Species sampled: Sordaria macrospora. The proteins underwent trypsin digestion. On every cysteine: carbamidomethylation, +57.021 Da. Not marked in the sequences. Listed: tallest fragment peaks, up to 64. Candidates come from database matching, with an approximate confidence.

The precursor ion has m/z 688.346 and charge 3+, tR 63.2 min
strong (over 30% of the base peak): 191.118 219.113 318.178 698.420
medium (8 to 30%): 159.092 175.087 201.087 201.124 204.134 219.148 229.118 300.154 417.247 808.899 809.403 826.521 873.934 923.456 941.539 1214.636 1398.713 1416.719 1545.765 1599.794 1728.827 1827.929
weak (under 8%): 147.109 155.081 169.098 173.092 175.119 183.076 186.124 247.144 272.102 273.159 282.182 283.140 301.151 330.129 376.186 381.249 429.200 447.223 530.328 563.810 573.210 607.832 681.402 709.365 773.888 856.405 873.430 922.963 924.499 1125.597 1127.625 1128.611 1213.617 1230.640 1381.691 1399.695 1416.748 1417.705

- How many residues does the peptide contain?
  Its length is 18 residues.

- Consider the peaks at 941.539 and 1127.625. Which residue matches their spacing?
  The spacing of 186.086 matches tryptophan (W), whose residue mass is 186.079.

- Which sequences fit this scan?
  {"AFVEAEW[Oxidation]SWDKPALVNGK": "85%"}

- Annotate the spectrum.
  159.092 (imm. W); 169.098 (internal PA); 173.092 (internal EA-28); 183.076 (internal EA-18); 186.124 (y2-18); 191.118 (a2); 201.087 (internal EA); 201.124 (internal VE-28); 204.134 (y2); 219.113 (b2); 219.148 (internal FV-28); 229.118 (internal VE); 247.144 (internal FV); 282.182 (internal PAL); 300.154 (internal VEA); 301.151 (y3-17); 318.178 (b3); 330.129 (internal EAE); 376.186 (internal FVE); 381.249 (internal PALV); 417.247 (y4); 429.200 (internal VEAE); 447.223 (b4); 530.328 (y5); 607.832 (y11^2); 681.402 (y7-17); 698.420 (y7); 808.899 (y14^2); 826.521 (y8); 873.430 (b15^2); 922.963 (y16^2); 924.499 (y9-17); 941.539 (y9); 1127.625 (y10); 1214.636 (y11); 1398.713 (y12-18); 1399.695 (y12-17); 1416.719 (y12); 1545.765 (y13); 1599.794 (y14-17); 1728.827 (b15-17)

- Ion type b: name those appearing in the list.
  b2, b3, b4 and b15.

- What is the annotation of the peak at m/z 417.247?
  The peak at m/z 417.247 is y4: the last 4 residues (VNGK), charge 1+.

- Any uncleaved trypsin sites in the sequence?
  No, none.